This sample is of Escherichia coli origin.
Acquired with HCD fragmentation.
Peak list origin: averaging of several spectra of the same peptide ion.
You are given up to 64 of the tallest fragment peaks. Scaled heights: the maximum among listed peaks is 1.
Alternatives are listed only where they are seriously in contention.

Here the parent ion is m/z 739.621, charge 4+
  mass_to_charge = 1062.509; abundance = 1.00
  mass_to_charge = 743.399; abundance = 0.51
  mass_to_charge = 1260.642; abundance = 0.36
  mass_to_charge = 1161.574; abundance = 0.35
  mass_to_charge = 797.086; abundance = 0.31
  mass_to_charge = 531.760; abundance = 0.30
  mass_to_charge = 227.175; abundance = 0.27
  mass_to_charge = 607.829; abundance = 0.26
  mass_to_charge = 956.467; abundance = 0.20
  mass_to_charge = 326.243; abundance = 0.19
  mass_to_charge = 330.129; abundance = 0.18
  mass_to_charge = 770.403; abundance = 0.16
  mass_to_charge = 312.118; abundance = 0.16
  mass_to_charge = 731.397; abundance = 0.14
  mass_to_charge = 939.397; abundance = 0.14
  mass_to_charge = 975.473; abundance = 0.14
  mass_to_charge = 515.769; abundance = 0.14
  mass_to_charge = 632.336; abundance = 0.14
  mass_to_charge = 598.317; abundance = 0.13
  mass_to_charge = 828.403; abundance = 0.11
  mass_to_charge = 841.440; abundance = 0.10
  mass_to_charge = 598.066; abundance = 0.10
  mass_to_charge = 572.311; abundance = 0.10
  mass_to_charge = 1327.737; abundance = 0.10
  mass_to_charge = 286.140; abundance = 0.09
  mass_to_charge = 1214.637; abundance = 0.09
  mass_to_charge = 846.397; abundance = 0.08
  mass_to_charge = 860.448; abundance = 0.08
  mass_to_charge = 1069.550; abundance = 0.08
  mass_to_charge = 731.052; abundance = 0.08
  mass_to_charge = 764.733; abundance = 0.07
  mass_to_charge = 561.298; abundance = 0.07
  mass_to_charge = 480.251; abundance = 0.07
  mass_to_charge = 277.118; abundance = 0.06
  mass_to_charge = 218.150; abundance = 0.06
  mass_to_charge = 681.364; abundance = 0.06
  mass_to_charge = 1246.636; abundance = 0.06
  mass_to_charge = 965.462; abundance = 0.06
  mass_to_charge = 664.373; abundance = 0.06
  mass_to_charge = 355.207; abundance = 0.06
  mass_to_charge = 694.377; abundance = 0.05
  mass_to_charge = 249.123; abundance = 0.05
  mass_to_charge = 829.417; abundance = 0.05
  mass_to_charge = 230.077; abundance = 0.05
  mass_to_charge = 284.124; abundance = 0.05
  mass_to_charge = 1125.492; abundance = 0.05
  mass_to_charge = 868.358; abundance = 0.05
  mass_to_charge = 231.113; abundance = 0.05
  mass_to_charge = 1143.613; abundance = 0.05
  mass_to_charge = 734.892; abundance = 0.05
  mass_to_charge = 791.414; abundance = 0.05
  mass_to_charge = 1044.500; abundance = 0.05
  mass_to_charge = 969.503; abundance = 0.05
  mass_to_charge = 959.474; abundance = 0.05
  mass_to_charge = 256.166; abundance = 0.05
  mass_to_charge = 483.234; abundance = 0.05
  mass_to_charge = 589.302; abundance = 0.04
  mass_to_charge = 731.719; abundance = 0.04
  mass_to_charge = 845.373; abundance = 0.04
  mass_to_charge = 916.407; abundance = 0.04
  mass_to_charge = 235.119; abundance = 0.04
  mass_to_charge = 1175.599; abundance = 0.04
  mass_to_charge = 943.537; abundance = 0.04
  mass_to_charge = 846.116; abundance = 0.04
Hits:
- EAEFPTGIM[Carbamyl]LQQHAIAIPHC[Carbamidomethyl]EAIHAK [0.90]
Modified residues: carbamylation on M9 and carbamidomethylation on C20 | Explained intensity: 28% | Bond coverage: 8 of 25 | Stretches of unproven order: E1-E3, F4-I15, C20-I23, A25-K26
Explained peaks:
  mass_to_charge = 1062.509; abundance = 1.00; assignment = y9
  mass_to_charge = 743.399; abundance = 0.51; assignment = ?
  mass_to_charge = 1260.642; abundance = 0.36; assignment = ?
  mass_to_charge = 1161.574; abundance = 0.35; assignment = ?
  mass_to_charge = 797.086; abundance = 0.31; assignment = ?
  mass_to_charge = 531.760; abundance = 0.30; assignment = y9²⁺
  mass_to_charge = 227.175; abundance = 0.27; assignment = ?
  mass_to_charge = 607.829; abundance = 0.26; assignment = ?
  mass_to_charge = 956.467; abundance = 0.20; assignment = ?
  mass_to_charge = 326.243; abundance = 0.19; assignment = ?
  mass_to_charge = 330.129; abundance = 0.18; assignment = b3
  mass_to_charge = 770.403; abundance = 0.16; assignment = ?
  mass_to_charge = 312.118; abundance = 0.16; assignment = b3-H2O
  mass_to_charge = 731.397; abundance = 0.14; assignment = ?
  mass_to_charge = 939.397; abundance = 0.14; assignment = ?
  mass_to_charge = 975.473; abundance = 0.14; assignment = ?
  mass_to_charge = 515.769; abundance = 0.14; assignment = ?
  mass_to_charge = 632.336; abundance = 0.14; assignment = ?
  mass_to_charge = 598.317; abundance = 0.13; assignment = ?
  mass_to_charge = 828.403; abundance = 0.11; assignment = y7
  mass_to_charge = 841.440; abundance = 0.10; assignment = ?
  mass_to_charge = 598.066; abundance = 0.10; assignment = ?
  mass_to_charge = 572.311; abundance = 0.10; assignment = ?
  mass_to_charge = 1327.737; abundance = 0.10; assignment = ?
  mass_to_charge = 286.140; abundance = 0.09; assignment = ?
  mass_to_charge = 1214.637; abundance = 0.09; assignment = ?
  mass_to_charge = 846.397; abundance = 0.08; assignment = ?
  mass_to_charge = 860.448; abundance = 0.08; assignment = ?
  mass_to_charge = 1069.550; abundance = 0.08; assignment = ?
  mass_to_charge = 731.052; abundance = 0.08; assignment = ?
  mass_to_charge = 764.733; abundance = 0.07; assignment = ?
  mass_to_charge = 561.298; abundance = 0.07; assignment = ?
  mass_to_charge = 480.251; abundance = 0.07; assignment = ?
  mass_to_charge = 277.118; abundance = 0.06; assignment = ?
  mass_to_charge = 218.150; abundance = 0.06; assignment = y2
  mass_to_charge = 681.364; abundance = 0.06; assignment = ?
  mass_to_charge = 1246.636; abundance = 0.06; assignment = y11
  mass_to_charge = 965.462; abundance = 0.06; assignment = y8
  mass_to_charge = 664.373; abundance = 0.06; assignment = ?
  mass_to_charge = 355.207; abundance = 0.06; assignment = y3
  mass_to_charge = 694.377; abundance = 0.05; assignment = ?
  mass_to_charge = 249.123; abundance = 0.05; assignment = ?
  mass_to_charge = 829.417; abundance = 0.05; assignment = y7+i
  mass_to_charge = 230.077; abundance = 0.05; assignment = ?
  mass_to_charge = 284.124; abundance = 0.05; assignment = ?
  mass_to_charge = 1125.492; abundance = 0.05; assignment = ?
  mass_to_charge = 868.358; abundance = 0.05; assignment = ?
  mass_to_charge = 231.113; abundance = 0.05; assignment = ?
  mass_to_charge = 1143.613; abundance = 0.05; assignment = ?
  mass_to_charge = 734.892; abundance = 0.05; assignment = ?
  mass_to_charge = 791.414; abundance = 0.05; assignment = ?
  mass_to_charge = 1044.500; abundance = 0.05; assignment = y9-H2O
  mass_to_charge = 969.503; abundance = 0.05; assignment = ?
  mass_to_charge = 959.474; abundance = 0.05; assignment = ?
  mass_to_charge = 256.166; abundance = 0.05; assignment = internal AIA
  mass_to_charge = 483.234; abundance = 0.05; assignment = y8²⁺
  mass_to_charge = 589.302; abundance = 0.04; assignment = ?
  mass_to_charge = 731.719; abundance = 0.04; assignment = ?
  mass_to_charge = 845.373; abundance = 0.04; assignment = ?
  mass_to_charge = 916.407; abundance = 0.04; assignment = ?
  mass_to_charge = 235.119; abundance = 0.04; assignment = ?
  mass_to_charge = 1175.599; abundance = 0.04; assignment = y10
  mass_to_charge = 943.537; abundance = 0.04; assignment = ?
  mass_to_charge = 846.116; abundance = 0.04; assignment = ?